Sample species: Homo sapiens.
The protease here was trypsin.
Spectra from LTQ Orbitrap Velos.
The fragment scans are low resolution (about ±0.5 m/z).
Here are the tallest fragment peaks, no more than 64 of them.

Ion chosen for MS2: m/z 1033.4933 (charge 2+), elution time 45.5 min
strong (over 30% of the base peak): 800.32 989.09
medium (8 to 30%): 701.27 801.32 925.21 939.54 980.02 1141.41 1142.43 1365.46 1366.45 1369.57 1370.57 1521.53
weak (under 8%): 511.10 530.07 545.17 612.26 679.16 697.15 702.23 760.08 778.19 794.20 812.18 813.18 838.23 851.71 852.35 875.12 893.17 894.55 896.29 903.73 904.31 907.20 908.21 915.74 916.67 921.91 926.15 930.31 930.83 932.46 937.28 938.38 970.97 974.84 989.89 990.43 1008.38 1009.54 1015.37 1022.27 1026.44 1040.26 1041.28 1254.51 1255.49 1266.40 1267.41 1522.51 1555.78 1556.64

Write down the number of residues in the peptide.
Residues: 18.

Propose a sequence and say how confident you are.
1. FSEFWDLDPEVRPTSAVA (almost certain, 99%)

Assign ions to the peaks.
* 511.10 = b4
* 545.17 = y6
* 679.16 = b5-H2O
* 697.15 = b5
* 701.27 = y7
* 702.23 = y7 M+1
* 794.20 = b6-H2O
* 800.32 = y8
* 801.32 = y8 M+1
* 812.18 = b6
* 813.18 = b6 M+1
* 907.20 = b7-H2O
* 908.21 = b7-H2O M+1
* 925.21 = b7
* 926.15 = b7 M+1
* 939.54 = b16++
* 980.02 = b17-H2O++
* 989.09 = b17++
* 1008.38 = y10-H2O
* 1009.54 = y10-H2O M+1
* 1022.27 = b8-H2O
* 1026.44 = y10
* 1040.26 = b8
* 1041.28 = b8 M+1
* 1141.41 = y11
* 1142.43 = y11 M+1
* 1254.51 = y12
* 1255.49 = y12 M+1
* 1266.40 = b10
* 1267.41 = b10 M+1
* 1365.46 = b11
* 1366.45 = b11 M+1
* 1369.57 = y13
* 1370.57 = y13 M+1
* 1521.53 = b12
* 1522.51 = b12 M+1
* 1555.78 = y14
* 1556.64 = y14 M+1

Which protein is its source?
Apolipoprotein C-III (APOC3, P02656), residues 81 to 98.

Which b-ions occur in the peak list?
b4, b5, b6, b7, b8, b10, b11, b12, b16 and b17.

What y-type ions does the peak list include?
y6, y7, y8, y10, y11, y12, y13 and y14.